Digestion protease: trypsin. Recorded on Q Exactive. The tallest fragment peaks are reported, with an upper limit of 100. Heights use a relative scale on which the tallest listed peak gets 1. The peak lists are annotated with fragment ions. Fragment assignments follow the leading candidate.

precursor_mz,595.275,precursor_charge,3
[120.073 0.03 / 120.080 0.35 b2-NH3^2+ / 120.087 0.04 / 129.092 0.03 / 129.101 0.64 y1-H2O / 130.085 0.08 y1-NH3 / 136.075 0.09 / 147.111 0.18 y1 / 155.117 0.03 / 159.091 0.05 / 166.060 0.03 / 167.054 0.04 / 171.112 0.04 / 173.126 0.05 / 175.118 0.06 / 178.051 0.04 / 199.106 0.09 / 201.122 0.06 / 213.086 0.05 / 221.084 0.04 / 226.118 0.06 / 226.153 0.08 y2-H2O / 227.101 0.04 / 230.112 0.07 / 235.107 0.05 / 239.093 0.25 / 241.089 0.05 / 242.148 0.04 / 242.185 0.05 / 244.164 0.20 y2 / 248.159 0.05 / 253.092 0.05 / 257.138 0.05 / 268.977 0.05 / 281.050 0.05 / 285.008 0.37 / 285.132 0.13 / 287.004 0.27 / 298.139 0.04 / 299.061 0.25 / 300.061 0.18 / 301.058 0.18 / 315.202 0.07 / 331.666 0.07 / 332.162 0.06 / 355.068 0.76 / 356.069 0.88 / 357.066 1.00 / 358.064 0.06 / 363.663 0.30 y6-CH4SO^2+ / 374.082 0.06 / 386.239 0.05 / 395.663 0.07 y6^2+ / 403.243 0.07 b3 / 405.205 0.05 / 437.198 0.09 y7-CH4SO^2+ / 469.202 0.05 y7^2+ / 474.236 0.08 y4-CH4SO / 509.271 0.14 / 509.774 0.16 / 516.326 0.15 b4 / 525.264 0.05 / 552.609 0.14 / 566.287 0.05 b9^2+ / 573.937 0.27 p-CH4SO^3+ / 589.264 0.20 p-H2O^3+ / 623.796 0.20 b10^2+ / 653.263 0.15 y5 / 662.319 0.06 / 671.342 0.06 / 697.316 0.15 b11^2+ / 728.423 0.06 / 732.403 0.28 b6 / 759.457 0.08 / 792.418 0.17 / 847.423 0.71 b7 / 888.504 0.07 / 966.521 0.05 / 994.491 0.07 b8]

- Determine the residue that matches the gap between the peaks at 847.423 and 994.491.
  Subtraction gives 147.068, which matches the residue mass of phenylalanine (F) (147.068).

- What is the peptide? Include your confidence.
  RVFITDDFHDM[Oxidation]M[Oxidation]PK, probability 0.99

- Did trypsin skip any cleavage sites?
  Missed after R1; count 1.

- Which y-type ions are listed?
  y1, y2, y5, y6 and y7.

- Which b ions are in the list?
  b3, b4, b6, b7, b8, b9, b10 and b11.